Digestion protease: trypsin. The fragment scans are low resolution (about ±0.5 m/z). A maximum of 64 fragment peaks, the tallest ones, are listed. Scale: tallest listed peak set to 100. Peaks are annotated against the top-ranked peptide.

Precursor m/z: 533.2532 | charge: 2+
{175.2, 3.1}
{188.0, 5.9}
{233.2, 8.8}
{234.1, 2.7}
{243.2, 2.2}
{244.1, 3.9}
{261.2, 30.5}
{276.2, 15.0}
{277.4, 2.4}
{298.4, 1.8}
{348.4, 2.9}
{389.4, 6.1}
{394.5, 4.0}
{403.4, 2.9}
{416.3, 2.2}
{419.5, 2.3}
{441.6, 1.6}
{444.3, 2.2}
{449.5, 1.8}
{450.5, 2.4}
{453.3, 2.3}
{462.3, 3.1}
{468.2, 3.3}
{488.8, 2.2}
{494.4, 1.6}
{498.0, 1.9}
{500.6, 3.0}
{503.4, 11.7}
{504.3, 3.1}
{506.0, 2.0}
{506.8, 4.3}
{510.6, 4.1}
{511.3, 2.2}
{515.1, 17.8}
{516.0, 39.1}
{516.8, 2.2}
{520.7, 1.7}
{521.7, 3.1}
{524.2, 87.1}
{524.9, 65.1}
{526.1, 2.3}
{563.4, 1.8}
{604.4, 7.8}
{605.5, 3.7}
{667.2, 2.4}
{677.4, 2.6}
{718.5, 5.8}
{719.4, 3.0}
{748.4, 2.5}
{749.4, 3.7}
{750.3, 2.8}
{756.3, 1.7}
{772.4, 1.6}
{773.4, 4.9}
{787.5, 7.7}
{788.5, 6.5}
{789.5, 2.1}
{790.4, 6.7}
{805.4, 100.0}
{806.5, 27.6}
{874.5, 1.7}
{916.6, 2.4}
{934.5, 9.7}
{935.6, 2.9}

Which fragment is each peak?
805.4 -> y7, 524.2 -> precursor-H2O^2+, 261.2 -> b2, 806.5 -> y7 13C, 276.2 -> y2, 503.4 -> y4, 934.5 -> y8, 233.2 -> a2, 604.4 -> y5, 787.5 -> y7-H2O, 790.4 -> b7, 389.4 -> y3, 718.5 -> y6, 773.4 -> b7-NH3, 605.5 -> y5 13C, 504.3 -> y4 13C, 175.2 -> y1, 462.3 -> b4, 719.4 -> y6 13C, 348.4 -> b3, 935.6 -> y8 13C, 677.4 -> b6, 916.6 -> y8-H2O, 243.2 -> b2-H2O, 444.3 -> b4-H2O, 772.4 -> b7-H2O

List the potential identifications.
MESNTNITR, 99%

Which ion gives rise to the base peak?
m/z 805.4, ion y7, the last 7 residues (SNTNITR), charge 1+.

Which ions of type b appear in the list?
b2, b3, b4, b6 and b7.